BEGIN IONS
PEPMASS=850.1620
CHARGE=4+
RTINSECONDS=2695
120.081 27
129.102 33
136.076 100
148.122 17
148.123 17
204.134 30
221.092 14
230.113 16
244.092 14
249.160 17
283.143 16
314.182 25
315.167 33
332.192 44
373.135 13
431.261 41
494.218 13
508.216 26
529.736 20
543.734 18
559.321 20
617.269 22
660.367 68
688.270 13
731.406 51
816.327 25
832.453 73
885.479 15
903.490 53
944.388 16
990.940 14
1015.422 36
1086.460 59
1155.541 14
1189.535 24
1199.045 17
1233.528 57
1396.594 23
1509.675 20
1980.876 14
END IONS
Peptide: YGENSHQQAAFYIEENVKEASVATATQVQGK (near certain)
Modified residues: none
Chemical formula: C147H225N41O52
Monoisotopic mass: 3396.6222 Da
Precursor error: -1.0 ppm
Matched intensity: 89%
Backbone bonds with an ion: 18 of 30
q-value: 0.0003
Organism: Escherichia coli
Precursor neutral mass: 3396.619 Da
Stretches of unproven order: Y1-G2, E3-H6, E14-V17, K18-V22, G30-K31
Fragment annotation:
F immonium	120.081
y1-H2O	129.102
Y immonium	136.076
y2	204.134
b2	221.092
int. TQ	230.113
int. EN	244.092
y3-H2O	314.182
y3-NH3	315.167
y3	332.192
int. EEN	373.135
y4	431.261
b9(2+)	508.216
b10(2+)	543.734
y5	559.321
b11(2+)	617.269
y6	660.367
b6	688.270
y7	731.406
b7	816.327
y8	832.453
y9-H2O	885.479
y9	903.490
b8	944.388
b17(2+)	990.940
b9	1015.422
b10	1086.460
b21-H2O(2+)	1189.535
b11	1233.528
b12	1396.594
b13	1509.675
b17	1980.876

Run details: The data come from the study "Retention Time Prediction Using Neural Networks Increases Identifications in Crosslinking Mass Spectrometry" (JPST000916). The sample is from Escherichia coli. Recorded for this sample: material: Fanconi anaemia monoubiquitin ligase complex; extract: SCX fractionation; fraction: SCX 25 to 28. The proteins underwent trypsin digestion. MS instrument: Q Exactive.